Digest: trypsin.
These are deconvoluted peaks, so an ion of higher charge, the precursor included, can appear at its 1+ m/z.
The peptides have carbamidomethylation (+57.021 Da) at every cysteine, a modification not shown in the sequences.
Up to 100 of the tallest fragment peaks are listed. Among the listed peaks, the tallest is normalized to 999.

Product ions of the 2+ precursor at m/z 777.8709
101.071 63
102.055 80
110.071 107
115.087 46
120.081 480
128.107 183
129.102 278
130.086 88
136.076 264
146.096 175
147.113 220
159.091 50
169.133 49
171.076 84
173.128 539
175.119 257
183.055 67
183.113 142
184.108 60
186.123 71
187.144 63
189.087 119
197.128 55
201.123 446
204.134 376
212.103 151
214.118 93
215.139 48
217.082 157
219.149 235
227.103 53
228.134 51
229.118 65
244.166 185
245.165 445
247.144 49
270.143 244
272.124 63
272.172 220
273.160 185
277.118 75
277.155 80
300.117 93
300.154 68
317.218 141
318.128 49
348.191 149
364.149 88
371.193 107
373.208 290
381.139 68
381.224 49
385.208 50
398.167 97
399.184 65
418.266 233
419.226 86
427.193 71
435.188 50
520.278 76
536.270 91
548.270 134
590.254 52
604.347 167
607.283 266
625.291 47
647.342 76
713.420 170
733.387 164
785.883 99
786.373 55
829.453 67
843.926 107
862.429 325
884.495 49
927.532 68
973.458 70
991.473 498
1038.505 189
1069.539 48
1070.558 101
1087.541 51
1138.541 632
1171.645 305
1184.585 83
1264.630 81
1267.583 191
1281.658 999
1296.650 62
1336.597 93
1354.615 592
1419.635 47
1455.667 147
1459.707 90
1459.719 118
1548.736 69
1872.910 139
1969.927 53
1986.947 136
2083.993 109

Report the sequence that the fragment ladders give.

Neutral precursor mass: 1553.727 Da, from m/z 777.8709 at charge 2+.

y fragments, read from the C-terminus, starting with one water and one proton (19.018):
y1 147.113: +128.095 = K
y2 204.134: +57.021 = G
y3 317.218: +113.084 = L/I
y4 418.266: +101.048 = T
y5 604.347: +186.081 = W
y6 733.387: +129.040 = E
y7 862.429: +129.042 = E
y8 991.473: +129.044 = E
y9 1138.541: +147.068 = F
y10 1267.583: +129.042 = E
y11 1354.615: +87.032 = S
y12 1455.667: +101.052 = T
Step from the final y ion to the whole peptide (MH+): 99.07 = V

The matching sequence is VTSEFEEEWTIGK, which has a calculated mass of 1553.725 Da. Caveat: nothing in these steps tells L from I.

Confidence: almost certain
What each peak is:
- 147.113: y1
- 204.134: y2
- 317.218: y3
- 418.266: y4
- 604.347: y5
- 733.387: y6
- 862.429: y7
- 991.473: y8
- 1138.541: y9
- 1267.583: y10
- 1354.615: y11
- 1455.667: y12
- 201.123: b2
- 129.102: y1-H2O
- 130.086: y1-NH3
- 186.123: y2-H2O
- 973.458: y8-H2O
- 625.291: y10-H2O++
- 1336.597: y11-H2O
- 183.113: b2-H2O
- 270.143: b3-H2O
- 399.184: b4-H2O
- 173.128: a2
- 300.117: int. TSE-H2O
- 318.128: int. TSE
- 364.149: int. SEF
- 102.055: imm. E
- 120.081: imm. F
- 159.091: imm. W